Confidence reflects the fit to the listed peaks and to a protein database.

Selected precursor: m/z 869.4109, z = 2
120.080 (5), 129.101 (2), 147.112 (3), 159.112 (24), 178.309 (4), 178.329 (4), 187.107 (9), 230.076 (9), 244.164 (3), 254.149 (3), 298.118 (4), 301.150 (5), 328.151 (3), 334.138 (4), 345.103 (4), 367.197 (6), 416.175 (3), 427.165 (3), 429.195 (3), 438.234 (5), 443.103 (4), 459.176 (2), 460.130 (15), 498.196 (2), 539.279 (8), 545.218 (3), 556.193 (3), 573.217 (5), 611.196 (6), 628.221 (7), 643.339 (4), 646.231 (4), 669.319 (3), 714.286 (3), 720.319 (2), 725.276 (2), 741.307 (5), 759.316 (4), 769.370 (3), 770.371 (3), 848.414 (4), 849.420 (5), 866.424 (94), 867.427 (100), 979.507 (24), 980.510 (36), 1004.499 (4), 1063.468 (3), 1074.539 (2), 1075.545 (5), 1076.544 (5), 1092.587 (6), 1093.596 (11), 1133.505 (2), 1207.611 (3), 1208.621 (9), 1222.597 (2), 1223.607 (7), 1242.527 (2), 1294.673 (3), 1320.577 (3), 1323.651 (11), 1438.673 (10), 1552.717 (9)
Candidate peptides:
#1 SVNDDDLLPTETAGYK (prob. 99%)
Modifications: none | Molecular formula: C74H116N18O30 | Precursor mass error: -1.9 ppm | Backbone bonds with an ion: 12 of 15 | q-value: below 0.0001 | Peptide ends: one end was not made by the enzyme
Annotated peaks: y1-H2O (129.10), y1 (147.11), a2 (159.11), b2 (187.11), b3 (301.15), internal-PTE (328.15), internal-NDD (345.10), y3 (367.20), b4 (416.18), internal-PTET (429.20), y4 (438.23), internal-NDDD (460.13), y5 (539.28), b6-H2O (628.22), b6 (646.23), b7-H2O (741.31), b7 (759.32), y7 (769.37), y8-H2O (848.41), y8 (866.42), y8 iso1 (867.43), y9 (979.51), y10 (1092.59), y11 (1207.61)

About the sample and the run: Species listed for the study: Yarrowia lipolytica and Rhodotorula toruloides. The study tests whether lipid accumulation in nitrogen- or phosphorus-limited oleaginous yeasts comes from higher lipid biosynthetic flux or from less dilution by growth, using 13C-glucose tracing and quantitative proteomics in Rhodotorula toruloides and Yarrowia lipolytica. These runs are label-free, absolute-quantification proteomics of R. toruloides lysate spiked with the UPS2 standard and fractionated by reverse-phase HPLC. Recorded for this sample: strain: IFO0880; material: cells; method: label-free data-dependent acquisition, Orbitrap Fusion Lumos. Enzyme used for proteolysis: trypsin. Fragmentation: HCD.